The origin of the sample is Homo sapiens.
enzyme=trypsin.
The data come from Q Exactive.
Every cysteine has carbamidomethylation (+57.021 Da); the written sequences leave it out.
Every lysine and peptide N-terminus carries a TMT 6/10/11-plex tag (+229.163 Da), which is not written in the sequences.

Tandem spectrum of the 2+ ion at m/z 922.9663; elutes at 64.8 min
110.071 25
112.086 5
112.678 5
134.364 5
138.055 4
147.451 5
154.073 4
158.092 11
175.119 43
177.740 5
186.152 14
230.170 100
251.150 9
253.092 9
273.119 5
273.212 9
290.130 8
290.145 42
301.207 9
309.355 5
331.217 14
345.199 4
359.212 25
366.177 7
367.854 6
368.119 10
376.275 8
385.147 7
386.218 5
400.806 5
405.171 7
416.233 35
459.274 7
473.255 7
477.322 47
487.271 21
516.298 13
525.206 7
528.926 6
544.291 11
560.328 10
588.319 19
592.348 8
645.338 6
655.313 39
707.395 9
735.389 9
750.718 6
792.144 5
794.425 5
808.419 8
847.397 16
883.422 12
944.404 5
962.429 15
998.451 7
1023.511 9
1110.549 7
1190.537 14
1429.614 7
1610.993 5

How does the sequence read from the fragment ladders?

The precursor m/z of 922.9663 at charge 2+ translates to a neutral mass of 1843.918 Da.

y ions: C-terminus first, starting mass water plus a proton (19.018):
y1 376.275: +357.257 = K(+229.16)
y2 477.322: +101.047 = T
y3 592.348: +115.026 = D
y5 808.419: +216.071 = a gap, perhaps D + T, or E + S
y? 1023.511: +215.092 = a gap, perhaps N + T, or Q + S
y? 1110.549: +87.038 = S
From the end of the y ladder to the whole peptide (MH+): 734.38 = an unread stretch

b series, read from the N-terminus, beginning at a proton (1.007):
b1 359.212: +358.205 = E with the terminal +229.16
b2 487.271: +128.059 = Q
b3 588.319: +101.048 = T
b4 735.389: +147.070 = F

Reading, N- to C-terminus: EQTFS{215.092}{216.071}DTK (unresolved stretches are given as masses).

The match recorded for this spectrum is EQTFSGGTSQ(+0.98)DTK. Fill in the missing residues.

215.092 Da is GGT, whose residues add up to 215.091.
216.071 Da is SQ(+0.98), whose residues add up to 216.075.
The whole peptide comes to 1843.921 Da, against 1843.918 measured.

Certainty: 0.98
Fragment ions:
230.17 tag ion
331.22 a1
359.21 b1
376.28 y1
459.27 a2
477.32 y2
487.27 b2
560.33 a3
588.32 b3
592.35 y3
707.40 a4
735.39 b4
808.42 y5
1023.51 y8
1110.55 y9